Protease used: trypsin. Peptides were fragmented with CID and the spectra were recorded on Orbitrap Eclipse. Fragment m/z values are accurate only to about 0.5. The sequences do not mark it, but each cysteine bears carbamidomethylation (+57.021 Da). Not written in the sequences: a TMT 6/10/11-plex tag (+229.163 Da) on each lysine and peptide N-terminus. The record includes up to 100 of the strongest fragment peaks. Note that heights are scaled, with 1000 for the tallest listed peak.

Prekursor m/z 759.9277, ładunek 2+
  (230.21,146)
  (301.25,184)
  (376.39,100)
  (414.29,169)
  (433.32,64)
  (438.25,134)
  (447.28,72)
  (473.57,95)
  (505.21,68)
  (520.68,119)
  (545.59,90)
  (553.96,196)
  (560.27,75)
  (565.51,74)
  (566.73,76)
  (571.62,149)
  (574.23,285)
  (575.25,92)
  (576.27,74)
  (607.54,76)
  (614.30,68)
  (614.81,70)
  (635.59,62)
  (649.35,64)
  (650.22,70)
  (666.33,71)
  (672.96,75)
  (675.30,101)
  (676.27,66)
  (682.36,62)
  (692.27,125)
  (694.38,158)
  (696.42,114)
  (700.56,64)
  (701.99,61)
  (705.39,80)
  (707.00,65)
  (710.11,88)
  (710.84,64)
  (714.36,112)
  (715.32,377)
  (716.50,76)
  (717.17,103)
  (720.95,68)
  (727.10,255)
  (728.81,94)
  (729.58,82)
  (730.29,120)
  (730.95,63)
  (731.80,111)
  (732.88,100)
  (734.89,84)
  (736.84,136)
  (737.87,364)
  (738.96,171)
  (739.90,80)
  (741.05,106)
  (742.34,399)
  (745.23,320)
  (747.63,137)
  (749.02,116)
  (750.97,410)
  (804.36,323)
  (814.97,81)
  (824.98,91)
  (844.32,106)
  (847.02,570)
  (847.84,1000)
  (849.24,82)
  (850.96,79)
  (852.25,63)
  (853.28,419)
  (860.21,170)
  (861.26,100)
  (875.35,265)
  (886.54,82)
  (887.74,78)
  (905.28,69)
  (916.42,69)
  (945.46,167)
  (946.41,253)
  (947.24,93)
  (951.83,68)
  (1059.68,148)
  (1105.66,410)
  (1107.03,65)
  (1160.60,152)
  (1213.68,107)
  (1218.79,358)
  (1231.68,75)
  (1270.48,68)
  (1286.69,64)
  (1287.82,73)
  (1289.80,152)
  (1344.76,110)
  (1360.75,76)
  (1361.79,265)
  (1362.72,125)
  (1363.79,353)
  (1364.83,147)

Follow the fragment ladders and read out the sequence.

The neutral mass is 1517.841 Da for the 2+ precursor at m/z 759.9277.

y ladder, starting at 19.018 for water plus a proton, read from the C-terminus:
y? 715.32: +696.30 = a stretch of undetermined residues
y? 844.32: +129.00 = E
y? 945.46: +101.14 = T
y? 1105.66: +160.20 = C(+57.02)
y? 1218.79: +113.13 = L/I
From the last y ion up to MH+: 300.06 = A with the terminal +229.16

b ladder (N-terminus first), start = proton (1.007):
b1 301.25: +300.24 = A with the terminal +229.16
b2 414.29: +113.04 = L/I
b3 574.23: +159.94 = C(+57.02)
b4 675.30: +101.07 = T
b5 804.36: +129.06 = E
b6 875.35: +70.99 = A
b7 946.41: +71.06 = A
b9 1160.60: +214.19 = a gap, perhaps D + V, or L/I + T
b10 1231.68: +71.08 = A
b11 1344.76: +113.08 = L/I
Subtract the last b ion from the whole peptide (MH+, less water): 156.08 = R

Combined: ALCTEAA{214.19}ALR. These steps give only the mass of each gap. L stands for leucine or isoleucine, which have the same mass.

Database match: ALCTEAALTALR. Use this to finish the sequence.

Gap 214.19 -> LT (214.132)
The peptide's calculated mass is 1517.844 Da.

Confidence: 0.99
Fragment annotation:
301.25: b1
414.29: b2
574.23: b3
575.25: b3 iso1
675.30: b4
715.32: y7
716.50: y7 iso1
750.97: precursor-H2O(2+)
804.36: b5
844.32: y8
875.35: b6
945.46: y9
946.41: b7
947.24: b7 iso1
1105.66: y10
1160.60: b9
1213.68: b10-H2O
1218.79: y11
1231.68: b10
1344.76: b11